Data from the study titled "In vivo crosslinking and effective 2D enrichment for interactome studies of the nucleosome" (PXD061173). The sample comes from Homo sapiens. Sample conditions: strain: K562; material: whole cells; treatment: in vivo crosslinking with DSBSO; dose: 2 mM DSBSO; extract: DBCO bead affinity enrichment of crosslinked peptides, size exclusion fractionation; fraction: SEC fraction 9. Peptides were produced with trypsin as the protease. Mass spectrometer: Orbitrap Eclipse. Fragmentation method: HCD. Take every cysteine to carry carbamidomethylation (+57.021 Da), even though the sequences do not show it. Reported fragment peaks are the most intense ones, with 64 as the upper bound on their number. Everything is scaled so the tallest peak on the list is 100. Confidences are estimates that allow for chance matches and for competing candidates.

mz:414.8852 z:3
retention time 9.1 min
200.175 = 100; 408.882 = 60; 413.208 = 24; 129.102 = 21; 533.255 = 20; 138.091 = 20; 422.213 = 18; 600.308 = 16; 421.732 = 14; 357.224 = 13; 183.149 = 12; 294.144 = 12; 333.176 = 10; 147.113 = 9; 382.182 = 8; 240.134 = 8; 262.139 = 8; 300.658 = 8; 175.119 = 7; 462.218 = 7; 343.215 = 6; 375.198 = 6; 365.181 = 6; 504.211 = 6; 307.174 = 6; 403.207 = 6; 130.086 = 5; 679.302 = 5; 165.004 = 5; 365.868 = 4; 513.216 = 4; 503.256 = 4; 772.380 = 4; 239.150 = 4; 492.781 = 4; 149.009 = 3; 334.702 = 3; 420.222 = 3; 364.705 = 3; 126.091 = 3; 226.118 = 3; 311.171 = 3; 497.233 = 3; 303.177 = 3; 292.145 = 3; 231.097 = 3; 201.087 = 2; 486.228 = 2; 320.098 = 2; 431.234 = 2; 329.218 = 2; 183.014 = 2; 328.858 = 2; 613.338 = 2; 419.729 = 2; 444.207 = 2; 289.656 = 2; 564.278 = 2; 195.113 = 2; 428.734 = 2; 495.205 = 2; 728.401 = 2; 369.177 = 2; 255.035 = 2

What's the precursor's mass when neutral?
1241.634 Da, i.e. (m/z − 1.00728) × 3.

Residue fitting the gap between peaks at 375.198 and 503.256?
The residue matching the gap of 128.058 is glutamine (Q), residue mass 128.059.

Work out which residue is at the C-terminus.
Arginine, symbol R.

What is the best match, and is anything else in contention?
1) EEKQKPQAER (very strong, 99%)

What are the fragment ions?
y1 (175.12); a2 (231.10); y5-17^2+ (292.15); y5^2+ (300.66); y8^3+ (328.86); y6^2+ (364.71); b3-18 (369.18); y3 (375.20); prec-18^3+ (408.88); y7-18^2+ (419.73); y7-17^2+ (420.22); y7^2+ (428.73); y4-17 (486.23); y8^2+ (492.78); b4-18 (497.23); y4 (503.26); y5 (600.31); y6 (728.40)